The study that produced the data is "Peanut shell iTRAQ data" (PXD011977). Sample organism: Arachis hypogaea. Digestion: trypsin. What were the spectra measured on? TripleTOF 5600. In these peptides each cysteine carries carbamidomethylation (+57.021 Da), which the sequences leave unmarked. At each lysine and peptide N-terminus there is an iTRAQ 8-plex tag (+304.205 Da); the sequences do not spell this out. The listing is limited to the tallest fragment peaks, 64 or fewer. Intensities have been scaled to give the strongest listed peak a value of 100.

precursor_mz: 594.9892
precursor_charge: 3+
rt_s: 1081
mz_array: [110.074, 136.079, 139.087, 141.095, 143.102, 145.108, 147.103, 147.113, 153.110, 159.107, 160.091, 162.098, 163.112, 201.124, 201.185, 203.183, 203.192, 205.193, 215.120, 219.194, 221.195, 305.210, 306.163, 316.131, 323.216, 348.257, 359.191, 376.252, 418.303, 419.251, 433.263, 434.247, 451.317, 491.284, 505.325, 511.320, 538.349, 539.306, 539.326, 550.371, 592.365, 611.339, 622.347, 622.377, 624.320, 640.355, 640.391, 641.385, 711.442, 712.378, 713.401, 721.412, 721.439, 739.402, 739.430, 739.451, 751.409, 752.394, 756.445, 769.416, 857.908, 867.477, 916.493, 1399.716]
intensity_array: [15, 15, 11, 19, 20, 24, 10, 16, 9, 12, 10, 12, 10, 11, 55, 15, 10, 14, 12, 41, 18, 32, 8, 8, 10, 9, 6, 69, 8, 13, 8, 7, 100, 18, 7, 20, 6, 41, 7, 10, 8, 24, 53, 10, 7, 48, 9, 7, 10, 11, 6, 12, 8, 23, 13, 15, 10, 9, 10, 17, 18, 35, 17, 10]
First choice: AYTVQFGTCK [0.99]
PTMs: only the fixed ones; Molecular formula: C66[13C]14H127N19[15N]2O22S; Calculated monoisotopic mass: 1781.9596 Da; Precursor error: -7.7 ppm; Explained intensity: 46%; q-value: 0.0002; Neutral mass: 1781.946 Da; Stretches of unproven order: G7-T8
Peak assignments: y1 451.317, y2 611.339, y4 769.416, y5 916.493, b1 376.252, b2 539.306, b3 640.355, b4 739.430, b5 867.477, y4-H2O 751.409, y4-NH3 752.394, b3-H2O 622.347, b4-H2O 721.412, a1 348.257, a2 511.320, int TV 201.124, tag ion 305.210